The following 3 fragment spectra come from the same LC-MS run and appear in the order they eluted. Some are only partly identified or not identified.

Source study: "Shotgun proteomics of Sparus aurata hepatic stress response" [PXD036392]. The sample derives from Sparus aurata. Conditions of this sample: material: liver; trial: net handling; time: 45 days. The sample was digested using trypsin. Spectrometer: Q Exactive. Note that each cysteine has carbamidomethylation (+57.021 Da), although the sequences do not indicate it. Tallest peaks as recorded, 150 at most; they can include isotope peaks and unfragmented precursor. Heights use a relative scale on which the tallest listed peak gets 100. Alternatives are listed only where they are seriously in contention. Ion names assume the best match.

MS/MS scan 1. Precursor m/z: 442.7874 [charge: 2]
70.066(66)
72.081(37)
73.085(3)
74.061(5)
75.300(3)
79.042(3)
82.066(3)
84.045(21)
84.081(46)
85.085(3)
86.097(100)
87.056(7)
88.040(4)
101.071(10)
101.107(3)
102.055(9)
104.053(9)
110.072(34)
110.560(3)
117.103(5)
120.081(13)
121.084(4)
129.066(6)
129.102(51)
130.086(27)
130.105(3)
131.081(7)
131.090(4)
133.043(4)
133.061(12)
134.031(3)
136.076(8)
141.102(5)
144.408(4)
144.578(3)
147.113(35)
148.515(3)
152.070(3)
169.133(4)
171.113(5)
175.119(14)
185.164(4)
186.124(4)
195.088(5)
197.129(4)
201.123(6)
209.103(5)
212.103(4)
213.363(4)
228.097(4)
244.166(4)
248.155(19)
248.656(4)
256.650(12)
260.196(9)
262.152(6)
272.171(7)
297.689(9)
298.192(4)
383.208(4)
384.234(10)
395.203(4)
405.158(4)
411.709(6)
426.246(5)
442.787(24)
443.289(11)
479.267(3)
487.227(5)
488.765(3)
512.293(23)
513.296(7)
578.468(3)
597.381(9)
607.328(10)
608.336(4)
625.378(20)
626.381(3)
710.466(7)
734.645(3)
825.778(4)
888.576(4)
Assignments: none
Likeliest peptide: unknown
Precursor neutral mass: 883.560 Da

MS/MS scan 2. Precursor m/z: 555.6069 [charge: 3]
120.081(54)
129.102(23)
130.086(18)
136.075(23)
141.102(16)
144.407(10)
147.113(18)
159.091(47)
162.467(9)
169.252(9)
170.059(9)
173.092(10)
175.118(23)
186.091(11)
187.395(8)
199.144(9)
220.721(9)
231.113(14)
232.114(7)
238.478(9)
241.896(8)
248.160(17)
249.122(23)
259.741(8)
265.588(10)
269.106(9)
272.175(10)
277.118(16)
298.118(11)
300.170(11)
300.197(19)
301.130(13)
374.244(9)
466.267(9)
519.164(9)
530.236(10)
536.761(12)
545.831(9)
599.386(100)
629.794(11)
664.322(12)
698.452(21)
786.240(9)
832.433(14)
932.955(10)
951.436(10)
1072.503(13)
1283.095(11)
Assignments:
m/z 120.081: immonium F
m/z 159.091: immonium W
m/z 129.102: y1-H2O
m/z 249.122: a2
m/z 147.113: y1
m/z 130.086: y1-NH3
m/z 248.160: y2
m/z 277.118: b2
m/z 832.433: y8
m/z 1072.503: y10-NH3
m/z 536.761: y10-NH3²⁺
m/z 629.794: y11-NH3²⁺
m/z 466.267: y4
Likeliest peptide: EFLWQEGHTAFATK - probable, 90%
Precursor mass error: -0.4 ppm; Precursor neutral mass: 1663.799 Da

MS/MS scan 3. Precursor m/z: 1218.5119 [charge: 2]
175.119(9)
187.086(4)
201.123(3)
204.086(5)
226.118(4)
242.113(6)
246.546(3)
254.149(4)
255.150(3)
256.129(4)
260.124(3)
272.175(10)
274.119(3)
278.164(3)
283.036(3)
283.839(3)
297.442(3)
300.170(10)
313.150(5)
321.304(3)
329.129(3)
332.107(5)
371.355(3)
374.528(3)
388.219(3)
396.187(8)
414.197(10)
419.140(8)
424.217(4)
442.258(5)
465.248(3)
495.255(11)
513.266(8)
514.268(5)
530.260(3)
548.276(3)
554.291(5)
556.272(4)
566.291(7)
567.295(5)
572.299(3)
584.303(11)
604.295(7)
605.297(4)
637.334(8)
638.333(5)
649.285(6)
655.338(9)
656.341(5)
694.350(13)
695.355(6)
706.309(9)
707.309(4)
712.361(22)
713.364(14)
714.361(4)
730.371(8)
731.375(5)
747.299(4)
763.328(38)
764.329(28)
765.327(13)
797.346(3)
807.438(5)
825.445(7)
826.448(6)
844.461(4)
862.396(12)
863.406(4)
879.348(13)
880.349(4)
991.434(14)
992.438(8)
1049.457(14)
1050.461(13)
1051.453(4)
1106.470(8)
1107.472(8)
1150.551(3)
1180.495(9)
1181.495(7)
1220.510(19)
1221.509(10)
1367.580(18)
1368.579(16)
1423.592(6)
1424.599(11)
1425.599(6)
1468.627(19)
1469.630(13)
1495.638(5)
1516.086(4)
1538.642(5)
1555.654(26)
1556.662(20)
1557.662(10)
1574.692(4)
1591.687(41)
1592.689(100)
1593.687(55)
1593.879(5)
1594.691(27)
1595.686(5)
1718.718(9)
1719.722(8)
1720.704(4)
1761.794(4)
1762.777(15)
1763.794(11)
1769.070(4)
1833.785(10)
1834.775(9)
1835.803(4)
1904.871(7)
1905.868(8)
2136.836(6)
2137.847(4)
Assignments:
m/z 763.328: y7
m/z 764.329: y7 M+1
m/z 1555.654: y14
m/z 1556.662: y14 M+1
m/z 1468.627: y13
m/z 1220.510: y11
m/z 1367.580: y12
m/z 1368.579: y12 M+1
m/z 991.434: y9
m/z 1469.630: y13 M+1
m/z 765.327: y7 M+2
m/z 862.396: y8
m/z 272.175: a2
m/z 300.170: b2
m/z 1557.662: y14 M+2
m/z 1221.509: y11 M+1
m/z 706.309: y6
m/z 175.119: y1
m/z 1718.718: y15
m/z 1106.470: y10
m/z 992.438: y9 M+1
m/z 419.140: int SSED
m/z 1719.722: y15 M+1
m/z 1107.472: y10 M+1
m/z 649.285: y5
m/z 2136.836: y19
m/z 1538.642: y14-NH3
m/z 332.107: int SED
m/z 863.406: y8 M+1
m/z 707.309: y6 M+1
m/z 2137.847: y19 M+1
Likeliest peptide: LWSSEDYSTFNDEVGGGCWAR - confident, 99%
Precursor mass error: -1.3 ppm; Precursor neutral mass: 2435.009 Da